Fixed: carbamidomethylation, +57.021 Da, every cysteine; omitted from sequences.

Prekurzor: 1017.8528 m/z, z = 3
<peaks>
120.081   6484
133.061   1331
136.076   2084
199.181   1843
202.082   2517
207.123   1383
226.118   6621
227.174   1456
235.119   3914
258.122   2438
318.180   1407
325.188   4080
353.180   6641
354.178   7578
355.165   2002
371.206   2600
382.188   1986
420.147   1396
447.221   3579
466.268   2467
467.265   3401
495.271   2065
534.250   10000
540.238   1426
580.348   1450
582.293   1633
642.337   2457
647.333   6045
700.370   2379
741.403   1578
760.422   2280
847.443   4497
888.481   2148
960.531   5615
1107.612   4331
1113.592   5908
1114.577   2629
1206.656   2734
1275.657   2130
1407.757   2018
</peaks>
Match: (pyro)-QGALLPHFIFVSNIESSDPQQIISGNEK, probability 99%
Modifications: cyclisation to pyroglutamate on the N-terminus | Formula: C137H211N35O44 | Monoisotopic mass: 3050.5349 Da | Bond coverage: 14 of 27 | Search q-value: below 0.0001 | Order taken from the database: Q1-L4, P6-H7, S12-N13, I14-D18, P19-Q20, G25-K28
Peak assignments: y4 = 447.22, y5 +S = 534.25, y6 +I = 647.33, y7 +I = 760.42, y8 +Q = 888.48, y10 +PQ = 1113.59, b4 = 353.18, b5 +L = 466.27, b7 +PH = 700.37, b8 +F = 847.44, b9 +I = 960.53, b10 +F = 1107.61, b11 +V = 1206.66, b13 +SN = 1407.76, a4 = 325.19, int LL-28 = 199.18, int SN = 202.08, int PH-28 = 207.12, int PQ = 226.12, int LL = 227.17, int PH = 235.12, int PQQ = 354.18, int PHF = 382.19, int PQQI = 467.27, int LPHF = 495.27, int PQQII = 580.35, int PHFIF = 642.34, Imm-F = 120.08

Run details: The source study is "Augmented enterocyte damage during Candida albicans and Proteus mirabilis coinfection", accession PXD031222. Organisms in this study: Candida albicans and Proteus mirabilis HI4320. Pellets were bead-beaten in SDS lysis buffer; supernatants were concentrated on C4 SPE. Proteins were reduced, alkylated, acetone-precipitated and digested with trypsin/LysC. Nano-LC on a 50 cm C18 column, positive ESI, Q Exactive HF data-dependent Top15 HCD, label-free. Sample conditions: strain: HI4320; medium: KBM cell culture medium; treatment: none (unconditioned medium); time: 5 h. Protein cleavage by trypsin. Source instrument: Q Exactive HF.